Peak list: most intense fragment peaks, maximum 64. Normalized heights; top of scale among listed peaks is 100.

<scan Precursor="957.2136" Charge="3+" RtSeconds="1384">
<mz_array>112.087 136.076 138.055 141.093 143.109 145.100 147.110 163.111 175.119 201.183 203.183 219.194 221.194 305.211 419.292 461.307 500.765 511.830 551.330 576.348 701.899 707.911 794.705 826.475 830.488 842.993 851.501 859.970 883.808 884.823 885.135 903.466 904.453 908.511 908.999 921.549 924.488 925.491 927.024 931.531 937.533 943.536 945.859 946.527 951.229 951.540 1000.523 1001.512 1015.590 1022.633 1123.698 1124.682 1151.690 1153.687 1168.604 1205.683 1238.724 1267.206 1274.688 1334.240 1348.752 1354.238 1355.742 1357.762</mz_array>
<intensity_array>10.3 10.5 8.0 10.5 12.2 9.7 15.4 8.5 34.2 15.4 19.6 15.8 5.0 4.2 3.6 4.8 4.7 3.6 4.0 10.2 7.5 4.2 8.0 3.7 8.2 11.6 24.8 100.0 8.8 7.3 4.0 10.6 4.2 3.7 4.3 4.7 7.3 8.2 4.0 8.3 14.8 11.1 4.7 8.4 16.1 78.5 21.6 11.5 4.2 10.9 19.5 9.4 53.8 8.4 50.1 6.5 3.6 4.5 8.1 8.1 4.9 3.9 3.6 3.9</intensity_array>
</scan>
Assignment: (itraq8)-RK(itraq8)EEPPSLRPAPPPISGGGYR
Chance of being right: 90%
Chemical formula: C114[13C]14H209N37[15N]2O35
Monoisotopic mass: 2868.6184 Da
Precursor error: +0.2 ppm
Backbone bonds with an ion: 7 of 20
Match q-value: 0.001
Neutral mass: 2868.619 Da
Marked peaks:
ion	m/z
R-17 immonium	112.087
Y immonium	136.076
y(1)	175.119
cleaved tag	305.211
b(1)	461.307
y(10)^2+	500.765
b(3)^2+	511.830
PPSLR internal	551.330
b(4)^2+	576.348
b(7)-18^2+	707.911
b(9)-17^2+	842.993
b(9)^2+	851.501
y(17)^2+	859.970
y(9)	903.466
y(18)^2+	924.488
precursor-17^3+	951.540
y(10)	1000.523
a(4)	1123.698
b(4)	1151.690
y(12)	1168.604

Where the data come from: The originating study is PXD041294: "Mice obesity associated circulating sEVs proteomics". The study asks how obesity changes the protein cargo of circulating small extracellular vesicles (sEVs) and how this affects breast cancer. Plasma sEVs from C57BL/6 mice fed a high fat diet or a matched control diet (4 female and 4 male each) were profiled by iTRAQ 8-plex quantitative proteomics, with all groups pooled into one labelled mixture. Recorded for this sample: organism: Mus musculus; strain: C57BL/6; material: circulating small extracellular vesicles from blood; extract: ultracentrifugation-purified small extracellular vesicles, tryptic peptides; diet: control diet and high fat diet samples mixed (iTRAQ). Proteins were proteolysed with trypsin. These spectra were measured on Q Exactive.